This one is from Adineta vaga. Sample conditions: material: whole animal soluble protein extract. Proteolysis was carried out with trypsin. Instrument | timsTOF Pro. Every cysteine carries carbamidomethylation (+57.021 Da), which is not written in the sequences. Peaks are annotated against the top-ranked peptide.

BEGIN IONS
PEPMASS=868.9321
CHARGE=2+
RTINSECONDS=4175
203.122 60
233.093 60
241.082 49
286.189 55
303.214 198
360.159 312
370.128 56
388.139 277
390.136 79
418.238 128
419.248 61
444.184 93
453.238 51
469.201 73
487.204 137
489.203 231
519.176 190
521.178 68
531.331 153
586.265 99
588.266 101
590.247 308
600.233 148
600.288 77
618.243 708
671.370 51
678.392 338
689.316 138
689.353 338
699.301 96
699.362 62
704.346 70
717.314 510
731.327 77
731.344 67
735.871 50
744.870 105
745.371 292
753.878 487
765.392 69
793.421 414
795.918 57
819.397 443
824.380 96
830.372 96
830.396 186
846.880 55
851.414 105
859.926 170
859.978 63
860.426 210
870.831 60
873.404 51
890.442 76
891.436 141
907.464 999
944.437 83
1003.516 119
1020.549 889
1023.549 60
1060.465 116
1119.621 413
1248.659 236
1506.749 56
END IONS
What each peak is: a2 (203.122); y2-NH3 (286.189); y2 (303.214); b3 (360.159); int MEE (390.136); y3 (418.238); int EEEV (487.204); b4 (489.203); int MEEE (519.176); y4 (531.331); a5 (590.247); b5-H2O (600.233); b5 (618.243); y5 (678.392); a6 (689.316); y11++ (689.353); b6-H2O (699.301); b6 (717.314); y12-H2O++ (744.870); y12-NH3++ (745.371); y12++ (753.878); y6 (793.421); y13++ (819.397); b7 (830.396); precursor-H2O++ (859.926); precursor-NH3++ (860.426); y7-NH3 (890.442); y7 (907.464); b8 (944.437); y8-NH3 (1003.516); y8 (1020.549); y9 (1119.621); y10 (1248.659); y12 (1506.749)
Rank 1: VMEEEVLNDFLDKR
Posterior probability: 99%
Molecular formula: C75H121N19O26S
Calculated mass: 1735.8451 Da
Matched intensity: 79%
Cleavages seen: 12 of 13
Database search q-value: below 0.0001